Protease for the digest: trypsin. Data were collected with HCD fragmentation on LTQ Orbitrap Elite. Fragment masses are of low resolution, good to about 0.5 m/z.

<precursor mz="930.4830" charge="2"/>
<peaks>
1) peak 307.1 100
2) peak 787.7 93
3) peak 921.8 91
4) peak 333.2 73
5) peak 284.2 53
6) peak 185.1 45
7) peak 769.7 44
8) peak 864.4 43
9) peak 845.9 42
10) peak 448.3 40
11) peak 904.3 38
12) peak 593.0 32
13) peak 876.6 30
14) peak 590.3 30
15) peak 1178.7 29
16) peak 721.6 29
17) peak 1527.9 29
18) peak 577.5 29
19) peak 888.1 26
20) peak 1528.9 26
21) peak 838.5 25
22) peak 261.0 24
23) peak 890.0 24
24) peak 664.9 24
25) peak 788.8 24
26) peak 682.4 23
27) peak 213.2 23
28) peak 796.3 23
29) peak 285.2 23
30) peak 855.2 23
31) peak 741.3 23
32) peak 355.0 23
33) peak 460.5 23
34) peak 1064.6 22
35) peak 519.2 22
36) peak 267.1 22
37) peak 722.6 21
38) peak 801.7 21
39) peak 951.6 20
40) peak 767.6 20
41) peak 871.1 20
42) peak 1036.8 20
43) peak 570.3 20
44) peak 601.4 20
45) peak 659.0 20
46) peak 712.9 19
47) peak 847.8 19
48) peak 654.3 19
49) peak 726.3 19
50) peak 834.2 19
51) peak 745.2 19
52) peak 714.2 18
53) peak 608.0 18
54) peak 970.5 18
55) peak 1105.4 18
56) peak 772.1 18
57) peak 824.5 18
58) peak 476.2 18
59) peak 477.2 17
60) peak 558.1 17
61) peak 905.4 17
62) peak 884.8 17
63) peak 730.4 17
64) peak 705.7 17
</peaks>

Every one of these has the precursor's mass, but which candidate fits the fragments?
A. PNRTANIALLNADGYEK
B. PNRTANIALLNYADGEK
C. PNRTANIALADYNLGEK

Which one? B, PNRTANIALLNYADGEK.

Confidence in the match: 0.99
Interpreted peaks:
| m/z | ion |
|---|---|
| 333.2 | y3 |
| 448.3 | y4 |
| 519.2 | y5 |
| 654.3 | b6 |
| 682.4 | y6 |
| 796.3 | y7 |
| 838.5 | b8 |
| 921.8 | parent-18^2+ |
| 951.6 | b9 |
| 1064.6 | b10 |
| 1178.7 | b11 |
| 1527.9 | b14 |
| 1528.9 | b14 isotope |